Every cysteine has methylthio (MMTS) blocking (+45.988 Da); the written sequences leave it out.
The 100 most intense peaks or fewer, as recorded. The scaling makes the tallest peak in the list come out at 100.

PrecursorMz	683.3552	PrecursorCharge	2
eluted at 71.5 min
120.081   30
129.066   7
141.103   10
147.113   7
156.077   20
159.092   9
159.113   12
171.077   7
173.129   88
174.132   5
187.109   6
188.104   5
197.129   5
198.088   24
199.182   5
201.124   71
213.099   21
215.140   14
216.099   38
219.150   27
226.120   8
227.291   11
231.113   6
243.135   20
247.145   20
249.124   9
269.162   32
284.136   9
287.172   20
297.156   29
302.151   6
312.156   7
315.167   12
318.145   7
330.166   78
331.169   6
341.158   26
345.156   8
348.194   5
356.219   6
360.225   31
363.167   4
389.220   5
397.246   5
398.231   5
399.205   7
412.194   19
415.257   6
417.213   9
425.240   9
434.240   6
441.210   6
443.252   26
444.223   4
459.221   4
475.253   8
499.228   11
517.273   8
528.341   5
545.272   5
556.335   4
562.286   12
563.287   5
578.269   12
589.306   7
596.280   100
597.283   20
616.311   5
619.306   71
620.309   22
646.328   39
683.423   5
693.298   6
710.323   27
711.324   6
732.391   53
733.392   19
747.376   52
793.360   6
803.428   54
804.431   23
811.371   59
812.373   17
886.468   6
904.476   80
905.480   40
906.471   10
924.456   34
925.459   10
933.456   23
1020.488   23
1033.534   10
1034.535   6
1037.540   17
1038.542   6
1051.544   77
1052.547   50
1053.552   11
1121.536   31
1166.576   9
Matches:
1. AGSVFTALGSDGGVK - 99%
Modifications: none | Formula: C59H96N16O21 | Mass error: +1.6 ppm | Backbone bonds with an ion: 11 of 14 | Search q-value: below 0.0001 | Species: Arabidopsis thaliana | Neutral mass: 1364.696 Da | Order taken from the database: A1-G2, G12-V14
Peaks accounted for: 904.476 [y10] | 1051.544 [y11] | 619.306 [y7] | 803.428 [y9] | 732.391 [y8] | 1052.547 [y11 13C] | 905.480 [y10 13C] | 216.099 [b3] | 360.225 [y4] | 120.081 [imm(F)] | 297.156 [b4-18] | 198.088 [b3-18] | 804.431 [y9 13C] | 620.309 [y7 13C] | 287.172 [a4] | 733.392 [y8 13C] | 315.167 [b4] | 562.286 [y6] | 1053.552 [y11 13C2] | 1033.534 [y11-18] | 517.273 [y11-18^2] | 475.253 [y5] | 147.113 [y1] | 129.066 [b2] | 886.468 [y10-18] | 1034.535 [y11-18 13C] | 563.287 [y6 13C] | 188.104 [a3] | 616.311 [b7-18] | 348.194 [internal-VFT] | 545.272 [b6-18] | 444.223 [b5-18]

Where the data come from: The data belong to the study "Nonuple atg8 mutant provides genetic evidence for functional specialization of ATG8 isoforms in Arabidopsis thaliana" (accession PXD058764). Material from Arabidopsis thaliana was analysed. Recorded for this sample: strain: Col-0; material: seedlings, 7-day-old; extract: streptavidin pull-down of biotinylated proteins, on-bead trypsin digest. Peptides were produced with trypsin as the protease. MS/MS on Orbitrap Exploris 480, fragmentation by HCD.